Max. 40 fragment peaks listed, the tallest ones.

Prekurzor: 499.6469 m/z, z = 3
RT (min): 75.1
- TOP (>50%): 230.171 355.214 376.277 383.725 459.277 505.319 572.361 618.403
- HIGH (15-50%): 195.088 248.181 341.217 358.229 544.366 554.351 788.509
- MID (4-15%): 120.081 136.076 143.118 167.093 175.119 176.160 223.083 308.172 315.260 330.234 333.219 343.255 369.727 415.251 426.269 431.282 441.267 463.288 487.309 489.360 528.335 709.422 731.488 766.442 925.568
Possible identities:
#1 (tmt)-QTIHGILEK(tmt)	very high
Matched intensity: 83% | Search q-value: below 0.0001 | From protein: Fructose-2,6-bisphosphatase TIGAR (Tigar, Q8BZA9)
Identified fragments:
167.09,internal HG-CO
195.09,internal HG
230.17,whole tag
308.17,internal IHG
330.23,a1
355.21,b4++
358.23,b1
376.28,y1
383.73,b5++
431.28,a2
441.27,b2-H2O
459.28,b2
463.29,y6++
487.31,y2-H2O
505.32,y2
544.37,a3
554.35,b3-H2O
572.36,b3
618.40,y3
709.42,b4
731.49,y4
766.44,b5
788.51,y5
925.57,y6

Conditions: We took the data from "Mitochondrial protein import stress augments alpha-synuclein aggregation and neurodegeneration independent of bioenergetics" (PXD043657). organism=Mus musculus. Conditions of this sample: material: spinal cord, Triton X-100 insoluble fraction; extract: 0.5% Triton X-100 insoluble fraction. The proteins had been digested by trypsin. Spectra from Orbitrap Fusion Lumos.